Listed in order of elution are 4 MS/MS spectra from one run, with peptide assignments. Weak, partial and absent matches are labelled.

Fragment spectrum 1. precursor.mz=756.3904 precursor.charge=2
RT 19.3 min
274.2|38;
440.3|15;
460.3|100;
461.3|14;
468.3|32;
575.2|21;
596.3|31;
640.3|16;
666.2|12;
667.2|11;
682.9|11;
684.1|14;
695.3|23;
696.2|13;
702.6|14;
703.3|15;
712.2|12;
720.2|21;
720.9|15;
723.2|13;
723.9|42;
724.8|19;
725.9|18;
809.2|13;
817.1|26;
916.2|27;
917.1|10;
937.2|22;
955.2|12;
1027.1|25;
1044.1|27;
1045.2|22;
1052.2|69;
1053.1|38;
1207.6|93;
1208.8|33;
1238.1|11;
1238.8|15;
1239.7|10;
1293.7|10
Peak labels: 274.2 is y2 | 440.3 is a1 | 460.3 is y4 | 461.3 is y4 isotope | 468.3 is b1 | 575.2 is y5 | 596.3 is b2 | 695.3 is b3 | 696.2 is b3 isotope | 703.3 is y6 | 809.2 is b4 | 817.1 is y7 | 916.2 is y8 | 917.1 is y8 isotope | 937.2 is b5 | 1238.8 is b8 | 1239.7 is b8 isotope
Leading candidate: [+304.2054]-YQVNQN[+0.9840]GEVR
Confidence in the match: confident, 99%
Other contenders: none found

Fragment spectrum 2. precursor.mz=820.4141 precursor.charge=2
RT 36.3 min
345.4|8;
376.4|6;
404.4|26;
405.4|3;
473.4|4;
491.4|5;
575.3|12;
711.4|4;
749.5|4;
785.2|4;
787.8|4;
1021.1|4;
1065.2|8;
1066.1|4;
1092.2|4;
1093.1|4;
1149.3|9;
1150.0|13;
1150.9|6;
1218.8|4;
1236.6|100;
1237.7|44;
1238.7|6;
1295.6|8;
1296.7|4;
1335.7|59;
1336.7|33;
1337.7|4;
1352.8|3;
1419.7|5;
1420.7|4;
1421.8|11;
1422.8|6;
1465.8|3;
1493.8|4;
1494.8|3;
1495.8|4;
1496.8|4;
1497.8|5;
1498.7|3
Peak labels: 345.4 is y3 | 376.4 is a1 | 404.4 is b1 | 405.4 is b1 isotope | 473.4 is b2-H2O | 491.4 is b2 | 575.3 is y5 | 1149.3 is y11 | 1218.8 is y12-H2O | 1236.6 is y12 | 1237.7 is y12 isotope | 1295.6 is b10 | 1296.7 is b10 isotope | 1352.8 is b11 | 1465.8 is b12
Leading candidate: [+304.2054]-VSGAD[-18.0106]GYETEGIR
Confidence in the match: tentative, 55%
Other contenders: [+304.2054]-VSGADGYE[-18.0106]TEGIR (doubtful, 25%)
Same sequence; the site is what is uncertain.

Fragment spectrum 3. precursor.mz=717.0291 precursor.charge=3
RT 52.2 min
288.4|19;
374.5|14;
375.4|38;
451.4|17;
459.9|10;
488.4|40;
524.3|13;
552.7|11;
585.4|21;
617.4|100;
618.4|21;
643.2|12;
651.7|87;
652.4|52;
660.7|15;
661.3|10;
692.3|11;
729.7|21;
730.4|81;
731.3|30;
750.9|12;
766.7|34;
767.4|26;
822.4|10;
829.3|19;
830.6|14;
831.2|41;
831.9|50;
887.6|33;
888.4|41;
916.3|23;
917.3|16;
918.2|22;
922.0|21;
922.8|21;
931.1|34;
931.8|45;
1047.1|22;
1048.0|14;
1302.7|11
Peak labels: 375.4 is y3 | 459.9 is b5^2 | 488.4 is y4 | 524.3 is b6^2 | 552.7 is b7^2 | 617.4 is y5 | 618.4 is y5 isotope | 651.7 is b9-H2O^2 | 660.7 is b9^2 | 692.3 is b3 | 729.7 is y13^2 | 730.4 is y6 | 731.3 is y6 isotope | 766.7 is b11^2 | 822.4 is b12-H2O^2 | 829.3 is y7 | 831.2 is b12^2 | 888.4 is b13^2 | 916.3 is y8 | 917.3 is y8 isotope | 918.2 is b5 | 931.8 is b14^2
Leading candidate: [+304.2054]-C[+57.0215]P[+15.9949]NPEEGESVLELSLR
Confidence in the match: leaning, 65%
Other contenders: [+304.2054]-C[+57.0215]PNP[+15.9949]EEGESVLELSLR (doubtful, 5%)
Same sequence; the site is what is uncertain.

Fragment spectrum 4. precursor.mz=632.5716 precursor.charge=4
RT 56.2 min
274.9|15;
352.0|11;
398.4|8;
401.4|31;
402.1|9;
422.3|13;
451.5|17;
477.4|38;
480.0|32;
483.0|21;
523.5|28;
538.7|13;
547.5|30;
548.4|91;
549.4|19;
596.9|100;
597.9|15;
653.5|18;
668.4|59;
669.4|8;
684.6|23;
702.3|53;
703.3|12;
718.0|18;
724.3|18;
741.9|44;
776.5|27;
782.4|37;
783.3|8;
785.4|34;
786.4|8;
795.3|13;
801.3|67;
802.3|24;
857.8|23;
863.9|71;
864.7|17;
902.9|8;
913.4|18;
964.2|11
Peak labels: 398.4 is y4^2 | 451.5 is y1 | 477.4 is b2 | 480.0 is y5^2 | 523.5 is y6^2 | 596.9 is y7^2 | 653.5 is y8^2 | 668.4 is b9^2 | 702.3 is b4 | 703.3 is b4 isotope | 718.0 is y9^2 | 724.3 is y3 | 741.9 is b10^2 | 776.5 is b11-H2O^2 | 782.4 is y10^2 | 785.4 is b11^2 | 795.3 is y4 | 801.3 is b5 | 802.3 is b5 isotope | 857.8 is b12-H2O^2 | 863.9 is y11^2 | 913.4 is y12^2
Leading candidate: [+304.2054]-GDPQVYEELFSYAC[+57.0215]P[+15.9949]K[+304.2054]
Confidence in the match: tentative, 50%
Other contenders: none found

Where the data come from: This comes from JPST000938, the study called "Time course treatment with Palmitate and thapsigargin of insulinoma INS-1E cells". The sample derives from Rattus rattus. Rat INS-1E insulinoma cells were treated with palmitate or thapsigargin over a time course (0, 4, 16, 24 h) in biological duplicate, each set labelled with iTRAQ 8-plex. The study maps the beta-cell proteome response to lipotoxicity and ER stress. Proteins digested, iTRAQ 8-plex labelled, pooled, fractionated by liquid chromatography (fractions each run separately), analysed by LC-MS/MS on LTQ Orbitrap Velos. Conditions of this sample: material: INS-1E insulinoma cells; strain: INS-1E. The protease used was trypsin. Spectra were acquired by CID fragmentation; the instrument was LTQ Orbitrap Velos. The fragment scans are low resolution (about ±0.5 m/z).